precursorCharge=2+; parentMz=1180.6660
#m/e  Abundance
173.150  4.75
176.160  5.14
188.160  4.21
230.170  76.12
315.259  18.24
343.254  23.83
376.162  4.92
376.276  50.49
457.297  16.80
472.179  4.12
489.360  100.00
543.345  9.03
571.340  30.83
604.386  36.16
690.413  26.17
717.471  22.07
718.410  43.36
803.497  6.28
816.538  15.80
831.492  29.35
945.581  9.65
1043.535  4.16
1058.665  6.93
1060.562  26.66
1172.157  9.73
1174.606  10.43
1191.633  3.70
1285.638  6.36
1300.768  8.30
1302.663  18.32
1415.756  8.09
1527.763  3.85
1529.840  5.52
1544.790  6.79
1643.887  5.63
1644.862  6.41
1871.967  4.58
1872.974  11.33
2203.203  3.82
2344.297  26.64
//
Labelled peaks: 376.28 y1+ | 489.36 y2+ | 604.39 y3+ | 717.47 y4+ | 816.54 y5+ | 945.58 y6+ | 1058.67 y7+ | 1300.77 y9+ | 1529.84 y11+ | 343.25 b1+ | 457.30 b2+ | 571.34 b3+ | 718.41 b4+ | 831.49 b5+ | 1060.56 b7+ | 1174.61 b8+ | 1302.66 b9+ | 1415.76 b10+ | 1544.79 b11+ | 1871.97 b14+ | 1043.54 b7-NH3+ | 1285.64 b9-NH3+ | 1527.76 b11-NH3+ | 315.26 a1+ | 543.35 a3+ | 690.41 a4+ | 803.50 a5+ | 1172.16 prec-NH3++ | 376.16 int(NNF) | 472.18 int(NDNQ) | 230.17 intact tag
Call: (tmt)-INNFINDNQIEVIDIK(tmt)
Reliability: 99%
PTMs: a TMT 6/10/11-plex tag on the N-terminus and a TMT 6/10/11-plex tag on K16
Mass error: +0.9 ppm
Backbone bonds with an ion: 14 of 15
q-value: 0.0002
Order taken from the database: N6-D7

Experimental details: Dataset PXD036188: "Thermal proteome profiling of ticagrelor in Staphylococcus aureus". Source organism: Staphylococcus aureus. Sample conditions: tmt mix: ticagrelor doses and temperatures (2D thermal proteome profiling). The peptides result from digestion with trypsin. The experiment used Q Exactive as its mass spectrometer.